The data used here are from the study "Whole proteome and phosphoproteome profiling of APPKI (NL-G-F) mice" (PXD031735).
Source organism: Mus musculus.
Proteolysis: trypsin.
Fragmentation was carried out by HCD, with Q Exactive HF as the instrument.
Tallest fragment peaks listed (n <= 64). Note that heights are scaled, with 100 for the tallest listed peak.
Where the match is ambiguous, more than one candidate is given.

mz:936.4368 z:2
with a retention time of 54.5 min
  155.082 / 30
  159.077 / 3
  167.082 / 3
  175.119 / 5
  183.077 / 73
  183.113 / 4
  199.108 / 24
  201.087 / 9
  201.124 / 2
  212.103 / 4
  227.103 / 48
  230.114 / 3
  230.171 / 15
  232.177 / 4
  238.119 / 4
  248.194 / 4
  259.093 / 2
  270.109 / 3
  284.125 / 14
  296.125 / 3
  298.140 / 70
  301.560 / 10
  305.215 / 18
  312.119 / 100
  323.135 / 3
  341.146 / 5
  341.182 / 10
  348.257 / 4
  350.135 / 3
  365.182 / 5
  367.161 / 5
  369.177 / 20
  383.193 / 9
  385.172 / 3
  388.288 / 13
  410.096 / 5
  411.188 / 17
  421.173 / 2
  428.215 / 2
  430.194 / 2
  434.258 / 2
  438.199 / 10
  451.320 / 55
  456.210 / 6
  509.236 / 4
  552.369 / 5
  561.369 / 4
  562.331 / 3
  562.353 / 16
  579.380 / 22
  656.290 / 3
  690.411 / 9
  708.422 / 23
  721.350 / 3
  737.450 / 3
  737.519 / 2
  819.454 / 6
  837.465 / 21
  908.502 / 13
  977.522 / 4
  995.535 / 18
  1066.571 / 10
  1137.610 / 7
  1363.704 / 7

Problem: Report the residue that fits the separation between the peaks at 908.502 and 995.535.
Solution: The gap comes to 87.033. The residue that fits is serine (S), residue mass 87.032.

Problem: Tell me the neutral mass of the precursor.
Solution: Result 1870.859 Da; calc: (m/z − 1.00728) × 2.

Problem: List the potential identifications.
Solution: (ac)-S(ph)AEVPEAASAEEQK(tmtpro) (99%)

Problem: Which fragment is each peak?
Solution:
159.08	int. AS
183.08	b2-H3PO4
199.11	int. PE-CO
201.09	int. AE
212.10	int. AAS-H2O
227.10	int. PE
230.11	int. AAS
259.09	int. EE
298.14	int. PEA
305.22	tag ion
312.12	b3-H3PO4
369.18	int. PEAA
410.10	b3
411.19	b4-H3PO4
451.32	y1
456.21	int. PEAAS
561.37	y2-H2O
562.35	y2-NH3
579.38	y2
690.41	y3-H2O
708.42	y3
819.45	y4-H2O
837.47	y4
908.50	y5
977.52	y6-H2O
995.54	y6
1066.57	y7
1137.61	y8
1363.70	y10

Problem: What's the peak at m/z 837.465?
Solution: The signal at m/z 837.465 is annotated y4: the last 4 residues (EEQK), charge 1+.